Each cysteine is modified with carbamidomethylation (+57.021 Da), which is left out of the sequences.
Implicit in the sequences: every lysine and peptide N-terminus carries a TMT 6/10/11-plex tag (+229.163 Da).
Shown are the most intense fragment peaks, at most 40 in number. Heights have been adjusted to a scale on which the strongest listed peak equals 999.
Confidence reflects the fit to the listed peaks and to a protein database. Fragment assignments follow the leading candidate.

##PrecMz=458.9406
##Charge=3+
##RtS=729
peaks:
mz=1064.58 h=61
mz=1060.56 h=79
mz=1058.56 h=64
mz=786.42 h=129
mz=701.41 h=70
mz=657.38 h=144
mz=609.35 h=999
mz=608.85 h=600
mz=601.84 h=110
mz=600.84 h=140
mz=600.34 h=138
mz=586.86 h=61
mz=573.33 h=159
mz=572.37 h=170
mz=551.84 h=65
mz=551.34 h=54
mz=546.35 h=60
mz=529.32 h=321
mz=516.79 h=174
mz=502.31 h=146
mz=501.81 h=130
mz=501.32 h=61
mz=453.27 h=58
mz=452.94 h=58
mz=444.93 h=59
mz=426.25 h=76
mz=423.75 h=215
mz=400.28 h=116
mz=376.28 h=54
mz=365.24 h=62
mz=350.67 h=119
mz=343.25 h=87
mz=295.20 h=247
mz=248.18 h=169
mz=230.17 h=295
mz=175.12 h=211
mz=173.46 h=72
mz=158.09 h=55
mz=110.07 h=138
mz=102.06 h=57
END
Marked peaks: 175.12 y1 +R, 295.20 y3²⁺ +GK, 423.75 y5²⁺ +QE, 516.79 y7²⁺ +GE, 343.25 b1 +L, 400.28 b2 +G, 529.32 b3 +E, 657.38 b4 +Q, 786.42 b5 +E, 158.09 y1-NH3, 572.37 y3-NH3, 701.41 y4-NH3, 501.32 a3, 452.94 parent-H2O³⁺, 453.27 parent-NH3³⁺, 102.06 imm. E, 230.17 intact tag
Proposed peptide: LGEQEGKR [confident, 99%]
PTMs: only the fixed ones; Chemical formula: C53[13C]8H105N15[15N]2O18; Intensity explained: 41%; Backbone bonds with an ion: 6 of 7; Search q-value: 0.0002; From protein: Importin subunit alpha-7 (KPNA6, O60684); Location: 451-458; Species: Homo sapiens; Precursor neutral mass: 1373.800 Da; Residues whose order the peaks leave open: G6-K7

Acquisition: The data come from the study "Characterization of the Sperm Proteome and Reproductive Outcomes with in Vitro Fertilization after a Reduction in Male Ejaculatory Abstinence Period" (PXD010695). The sample was taken from Homo sapiens. The sample: material: sperm from semen; clinical group: normal. Digestion enzyme: trypsin. For these measurements the instrument was Orbitrap Fusion and fragmentation was done by HCD.